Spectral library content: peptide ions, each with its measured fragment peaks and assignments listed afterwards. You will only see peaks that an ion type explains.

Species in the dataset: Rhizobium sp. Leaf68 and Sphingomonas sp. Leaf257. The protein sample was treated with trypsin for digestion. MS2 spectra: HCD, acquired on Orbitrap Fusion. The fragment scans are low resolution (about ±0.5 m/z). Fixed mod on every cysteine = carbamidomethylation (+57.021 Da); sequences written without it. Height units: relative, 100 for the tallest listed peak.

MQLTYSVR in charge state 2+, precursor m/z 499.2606
136.11	4	imm. Y
175.10	9	y1
232.15	3	a2
243.06	17	b2-NH3
260.11	51	b2
274.22	3	y2
344.20	3	y3-NH3
361.26	12	y3
373.14	5	b3
424.79	18	y7-H2O 2+
524.32	18	y4
525.25	3	y4 iso1
625.35	53	y5
626.42	7	y5 iso1
720.44	6	y6-H2O
738.45	100	y6
739.37	14	y6 iso1
849.52	14	y7-NH3
850.47	3	y7-NH3 iso1
866.50	12	y7
P(correct): 0.99